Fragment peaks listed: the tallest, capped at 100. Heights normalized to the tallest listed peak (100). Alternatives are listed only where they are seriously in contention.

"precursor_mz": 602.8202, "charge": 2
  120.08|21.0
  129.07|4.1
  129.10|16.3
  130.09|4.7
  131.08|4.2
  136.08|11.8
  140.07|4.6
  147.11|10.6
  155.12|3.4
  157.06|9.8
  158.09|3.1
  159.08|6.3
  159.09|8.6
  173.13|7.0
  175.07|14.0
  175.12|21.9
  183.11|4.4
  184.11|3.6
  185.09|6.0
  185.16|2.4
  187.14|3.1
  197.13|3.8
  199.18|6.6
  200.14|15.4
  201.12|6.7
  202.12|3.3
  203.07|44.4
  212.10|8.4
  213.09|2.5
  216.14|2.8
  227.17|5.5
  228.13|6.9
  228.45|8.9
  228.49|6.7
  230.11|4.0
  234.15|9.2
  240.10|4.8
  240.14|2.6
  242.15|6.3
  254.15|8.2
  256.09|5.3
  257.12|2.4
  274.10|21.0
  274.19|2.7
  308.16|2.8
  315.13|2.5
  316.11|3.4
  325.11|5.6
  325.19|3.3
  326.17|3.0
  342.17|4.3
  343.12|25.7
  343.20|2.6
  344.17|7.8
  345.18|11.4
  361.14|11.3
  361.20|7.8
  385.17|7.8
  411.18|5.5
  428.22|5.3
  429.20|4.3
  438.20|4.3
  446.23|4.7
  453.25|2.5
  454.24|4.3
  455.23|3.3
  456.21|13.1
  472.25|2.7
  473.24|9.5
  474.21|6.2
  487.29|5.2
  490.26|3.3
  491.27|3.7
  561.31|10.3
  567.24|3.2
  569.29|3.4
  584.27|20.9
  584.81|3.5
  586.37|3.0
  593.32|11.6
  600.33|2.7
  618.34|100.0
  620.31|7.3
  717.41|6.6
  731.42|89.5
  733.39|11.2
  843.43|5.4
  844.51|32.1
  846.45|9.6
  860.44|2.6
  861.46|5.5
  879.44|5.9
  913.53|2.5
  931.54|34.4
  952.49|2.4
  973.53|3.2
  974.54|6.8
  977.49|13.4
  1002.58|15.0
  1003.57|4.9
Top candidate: SDASLLGSLWR
Conf.: high, 99%
Chemical formula: C53H85N15O17 | Explained intensity: 54% | Bonds covered: 8 of 10 | Protein match: RecQ-like DNA helicase BLM (BLM, P54132) | Location: 419-429 | Taxon: Homo sapiens | Neutral mass: 1203.626 Da | Order not shown by the fragments: S1-D2, S8-L9
Ions assigned: 131.08 internal AS-CO, 158.09 y1-NH3, 159.08 internal AS, 159.09 imm W, 173.13 internal SL-CO, 175.07 a2, 175.12 y1, 183.11 internal SL-H2O, 199.18 internal LL-CO, 201.12 internal SL, 203.07 b2, 227.17 internal LL, 256.09 b3-H2O, 274.10 b3, 343.12 b4-H2O, 344.17 y2-NH3, 361.14 b4, 361.20 y2, 456.21 b5-H2O, 561.31 y4, 569.29 b6-H2O, 600.33 y5-H2O, 618.34 y5, 731.42 y6, 844.51 y7, 913.53 y8-H2O, 931.54 y8, 1002.58 y9

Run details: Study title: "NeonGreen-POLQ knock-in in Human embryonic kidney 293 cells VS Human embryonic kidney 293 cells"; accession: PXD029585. The sample comes from Homo sapiens. Sample conditions: strain: HEK-293T; material: nuclear extract; extract: mNeonGreen-Trap immunoprecipitation. The peptides come from proteins digested with trypsin. MS/MS on Orbitrap Exploris 480, fragmentation by HCD.